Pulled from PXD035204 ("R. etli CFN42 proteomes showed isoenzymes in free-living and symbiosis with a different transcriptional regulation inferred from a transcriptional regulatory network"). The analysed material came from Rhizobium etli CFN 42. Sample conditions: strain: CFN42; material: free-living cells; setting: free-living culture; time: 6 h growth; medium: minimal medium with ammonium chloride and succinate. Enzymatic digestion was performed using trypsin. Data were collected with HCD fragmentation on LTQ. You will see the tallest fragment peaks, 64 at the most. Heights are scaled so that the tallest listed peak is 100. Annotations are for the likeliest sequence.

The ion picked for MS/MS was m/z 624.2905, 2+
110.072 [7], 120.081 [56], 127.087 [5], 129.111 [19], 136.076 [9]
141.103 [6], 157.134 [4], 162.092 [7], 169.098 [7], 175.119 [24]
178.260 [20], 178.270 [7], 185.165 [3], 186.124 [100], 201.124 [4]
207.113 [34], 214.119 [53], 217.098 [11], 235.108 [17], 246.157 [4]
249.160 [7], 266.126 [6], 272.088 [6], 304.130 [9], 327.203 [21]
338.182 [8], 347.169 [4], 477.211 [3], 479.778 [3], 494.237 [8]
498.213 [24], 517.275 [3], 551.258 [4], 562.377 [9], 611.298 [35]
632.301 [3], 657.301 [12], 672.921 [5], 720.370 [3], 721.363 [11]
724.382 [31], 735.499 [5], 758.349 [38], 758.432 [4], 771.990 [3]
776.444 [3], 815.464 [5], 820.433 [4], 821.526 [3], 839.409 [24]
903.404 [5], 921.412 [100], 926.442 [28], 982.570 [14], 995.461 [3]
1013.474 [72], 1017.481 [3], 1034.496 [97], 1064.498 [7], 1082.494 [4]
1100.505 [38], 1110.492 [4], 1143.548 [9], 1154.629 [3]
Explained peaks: 175.119 y1; 338.182 y2; 498.213 y3; 611.298 y4; 724.382 y5; 839.409 y6; 926.442 y7; 1013.474 y8; 1100.505 y9; 235.108 b2; 995.461 y8-H2O; 1082.494 y9-H2O; 217.098 b2-H2O; 304.130 b3-H2O; 207.113 a2; 120.081 Imm-F; 136.076 Imm-Y
Candidates:
1) FSSSDLLC(+57.02)YR - high, 99%
Modified residues: carbamidomethylation on C8 | Formula: C54H82N14O18S | Calculated mass: 1246.5652 Da | Mass error: +1.0 ppm | Matched intensity: 39% | Bonds covered: 9 of 9 | Protein's organism: Rhizobium etli | Order not shown by the fragments: none
Likely also present: NVIYTYFGDR (2+), giving 214.119 b2; 327.203 b3; 347.169 y3; 494.237 y4; 657.301 y5; 758.349 y6; 921.412 y7; 1034.496 y8